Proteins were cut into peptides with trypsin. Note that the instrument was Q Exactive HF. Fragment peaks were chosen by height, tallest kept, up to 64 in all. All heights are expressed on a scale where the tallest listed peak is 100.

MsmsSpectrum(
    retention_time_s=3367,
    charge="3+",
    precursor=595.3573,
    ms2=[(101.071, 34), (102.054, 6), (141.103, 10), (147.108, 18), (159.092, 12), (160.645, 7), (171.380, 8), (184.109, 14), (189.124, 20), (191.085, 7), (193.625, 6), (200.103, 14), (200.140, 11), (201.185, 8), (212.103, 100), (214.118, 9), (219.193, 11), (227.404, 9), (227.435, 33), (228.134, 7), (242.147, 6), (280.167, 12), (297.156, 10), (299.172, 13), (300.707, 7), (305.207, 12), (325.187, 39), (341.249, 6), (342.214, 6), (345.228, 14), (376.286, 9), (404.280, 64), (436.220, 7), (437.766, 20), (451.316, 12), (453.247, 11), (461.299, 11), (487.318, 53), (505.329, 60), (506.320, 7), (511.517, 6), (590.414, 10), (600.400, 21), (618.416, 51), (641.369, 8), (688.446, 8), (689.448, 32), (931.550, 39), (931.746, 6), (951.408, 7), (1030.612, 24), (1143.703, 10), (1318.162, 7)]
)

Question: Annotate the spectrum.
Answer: 189.124 is y2, 641.369 is y6, 404.280 is b1, 505.329 is b2, 618.416 is b3, 689.448 is b4, 931.550 is b7, 1030.612 is b8, 1143.703 is b9, 299.172 is y3-H2O, 487.318 is b2-H2O, 600.400 is b3-H2O, 376.286 is a1, 590.414 is a3, 184.109 is internal-PN-CO, 200.103 is internal-AQ, 200.140 is internal-NI-CO, 212.103 is internal-PN, 214.118 is internal-GGV, 228.134 is internal-NI, 325.187 is internal-LPN, 453.247 is internal-PNIQ, 101.071 is immonium Q

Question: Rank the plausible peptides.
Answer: [+304.2054]-VTIAQGGVLPNIQAV (99%)

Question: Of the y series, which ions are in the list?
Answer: y2 and y6.

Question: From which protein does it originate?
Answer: Histone H2A (A0A8C2S402), residues 149 to 163 (not unique: other genes encoding it, 17).